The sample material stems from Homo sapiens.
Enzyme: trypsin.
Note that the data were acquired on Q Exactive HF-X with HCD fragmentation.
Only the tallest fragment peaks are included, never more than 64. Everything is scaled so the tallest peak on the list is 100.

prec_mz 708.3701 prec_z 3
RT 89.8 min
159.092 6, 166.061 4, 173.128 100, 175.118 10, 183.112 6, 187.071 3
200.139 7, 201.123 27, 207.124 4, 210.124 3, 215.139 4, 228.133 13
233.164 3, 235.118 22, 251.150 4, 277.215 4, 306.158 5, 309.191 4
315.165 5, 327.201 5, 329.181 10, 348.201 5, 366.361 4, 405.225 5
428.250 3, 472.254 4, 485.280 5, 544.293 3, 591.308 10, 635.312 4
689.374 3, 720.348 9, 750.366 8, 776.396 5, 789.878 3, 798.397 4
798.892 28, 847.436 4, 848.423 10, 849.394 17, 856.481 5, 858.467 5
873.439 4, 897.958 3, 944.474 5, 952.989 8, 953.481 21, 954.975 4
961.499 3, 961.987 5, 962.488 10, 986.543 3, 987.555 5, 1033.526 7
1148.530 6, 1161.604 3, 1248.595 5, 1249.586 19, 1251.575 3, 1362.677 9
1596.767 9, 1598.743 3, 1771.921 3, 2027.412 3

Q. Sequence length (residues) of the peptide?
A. Peptide length = 18 residues.

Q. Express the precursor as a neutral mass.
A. From (m/z − 1.00728) × 3 we get 2122.088 Da.

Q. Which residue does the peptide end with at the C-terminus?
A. Arginine (R)

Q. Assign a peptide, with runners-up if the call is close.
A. TVQVVPHITDAIQ[Deamidated]EWVMR, 99%

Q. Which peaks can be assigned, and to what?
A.
| m/z | ion |
|---|---|
| 175.118 | y(1) |
| 306.158 | y(2) |
| 405.225 | y(3) |
| 591.308 | y(4) |
| 720.348 | y(5) |
| 849.394 | y(6) |
| 962.488 | y(7) |
| 1033.526 | y(8) |
| 1148.530 | y(9) |
| 1249.586 | y(10) |
| 1362.677 | y(11) |
| 750.366 | y(12)(2+) |
| 1596.767 | y(13) |
| 798.892 | y(13)(2+) |
| 848.423 | y(14)(2+) |
| 897.958 | y(15)(2+) |
| 961.987 | y(16)(2+) |
| 201.123 | b(2) |
| 329.181 | b(3) |
| 428.250 | b(4) |
| 1161.604 | b(11) |
| 944.474 | y(7)-18 |
| 789.878 | y(13)-18(2+) |
| 952.989 | y(16)-18(2+) |
| 953.481 | y(16)-17(2+) |
| 183.112 | b(2)-18 |
| 173.128 | a(2) |
| 187.071 | int(DA) |
| 200.139 | int(VQ-28) |
| 207.124 | int(PH-28) |
| 215.139 | int(IT) |
| 228.133 | int(VQ) |
| 235.118 | int(PH) |
| 251.150 | int(HI) |
| 327.201 | int(VQV) |
| 348.201 | int(PHI) |
| 635.312 | int(PHITDA) |
| 159.092 | imm W |

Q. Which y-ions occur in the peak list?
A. y1, y2, y3, y4, y5, y6, y7, y8, y9, y10, y11, y12, y13, y14, y15 and y16.

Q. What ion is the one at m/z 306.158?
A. At m/z 306.158: y(2), corresponding to the last 2 residues (MR), charge 1+.